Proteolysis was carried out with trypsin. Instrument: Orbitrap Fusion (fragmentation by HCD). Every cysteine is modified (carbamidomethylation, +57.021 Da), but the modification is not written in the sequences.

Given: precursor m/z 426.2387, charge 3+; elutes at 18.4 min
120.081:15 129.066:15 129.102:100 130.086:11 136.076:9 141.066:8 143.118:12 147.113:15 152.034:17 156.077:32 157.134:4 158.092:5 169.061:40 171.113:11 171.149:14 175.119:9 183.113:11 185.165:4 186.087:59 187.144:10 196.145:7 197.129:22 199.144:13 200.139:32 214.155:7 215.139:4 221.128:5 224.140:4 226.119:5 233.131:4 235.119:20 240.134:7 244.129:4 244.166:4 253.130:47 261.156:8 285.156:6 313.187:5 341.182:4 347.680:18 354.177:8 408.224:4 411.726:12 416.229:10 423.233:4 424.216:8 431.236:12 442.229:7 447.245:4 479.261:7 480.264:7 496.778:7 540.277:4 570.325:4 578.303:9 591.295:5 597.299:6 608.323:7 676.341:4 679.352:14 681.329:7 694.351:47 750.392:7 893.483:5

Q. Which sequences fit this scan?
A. GQVVAKPGSVTPH (99%)

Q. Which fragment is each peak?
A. 156.077 -> y1, 158.092 -> a2, 169.061 -> b2-NH3, 186.087 -> b2, 226.119 -> internal GSV-H2O, 235.119 -> y2-H2O, 244.129 -> internal GSV, 253.130 -> y2, 285.156 -> b3, 341.182 -> internal PGSV, 347.680 -> y7(2+), 354.177 -> y3, 411.726 -> y8(2+), 442.229 -> internal PGSVT, 447.245 -> y9(2+), 496.778 -> y10(2+), 540.277 -> y5, 597.299 -> y6, 676.341 -> y7-H2O, 694.351 -> y7, 893.483 -> y9

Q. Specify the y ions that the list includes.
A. y1, y2, y3, y5, y6, y7, y8, y9 and y10.

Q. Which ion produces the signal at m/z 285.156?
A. m/z 285.156 represents b3, namely the first 3 residues (GQV), charge 1+.

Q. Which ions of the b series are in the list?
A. b2 and b3.